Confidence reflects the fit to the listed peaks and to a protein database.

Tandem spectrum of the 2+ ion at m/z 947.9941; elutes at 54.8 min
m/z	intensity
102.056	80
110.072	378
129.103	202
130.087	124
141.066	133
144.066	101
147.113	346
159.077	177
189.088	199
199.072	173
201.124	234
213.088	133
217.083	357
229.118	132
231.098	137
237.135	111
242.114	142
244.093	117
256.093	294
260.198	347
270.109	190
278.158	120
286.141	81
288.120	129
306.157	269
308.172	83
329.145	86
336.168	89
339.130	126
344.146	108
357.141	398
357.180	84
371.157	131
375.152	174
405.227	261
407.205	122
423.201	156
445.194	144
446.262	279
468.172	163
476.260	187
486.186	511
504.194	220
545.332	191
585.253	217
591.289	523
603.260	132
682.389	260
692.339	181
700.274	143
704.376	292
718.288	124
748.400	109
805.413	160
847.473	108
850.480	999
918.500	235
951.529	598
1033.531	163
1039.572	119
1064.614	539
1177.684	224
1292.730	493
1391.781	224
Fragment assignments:
147.113,y1
260.198,y2
446.262,y4
545.332,y5
682.389,y6
850.480,y8
951.529,y9
1064.614,y10
1177.684,y11
1292.730,y12
1391.781,y13
217.083,b2
375.152,b4
504.194,b5
603.260,b6
718.288,b7
129.103,y1-H2O
130.087,y1-NH3
199.072,b2-H2O
256.093,b3-H2O
357.141,b4-H2O
486.186,b5-H2O
585.253,b6-H2O
700.274,b7-H2O
189.088,a2
141.066,int(TG-H2O)
159.077,int(TG)
201.124,int(EV-CO)
213.088,int(TE-H2O)
229.118,int(EV)
231.098,int(TE)
237.135,int(HV)
270.109,int(GTE-H2O)
286.141,int(VAD)
288.120,int(GTE)
306.157,int(PAH)
308.172,int(AHV)
344.146,int(EVD)
405.227,int(PAHV)
407.205,int(TPAH)
423.201,int(HVAD)
445.194,int(TEVD)
476.260,int(PAHVA)
591.289,int(PAHVAD)
102.056,imm(E)
110.072,imm(H)
Peptide: DTGTEVDILTPAHVADIK (prob. 0.99)
Calculated mass: 1893.9684 Da
Matched intensity: 82%
Bonds covered: 13 of 17
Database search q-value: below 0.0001
Order taken from the database: D1-T2, G3-T4, P11-A12, A15-D16

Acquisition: Experimental condition: material: cell pellet. Digestion protease: trypsin. For these measurements the instrument was Q Exactive.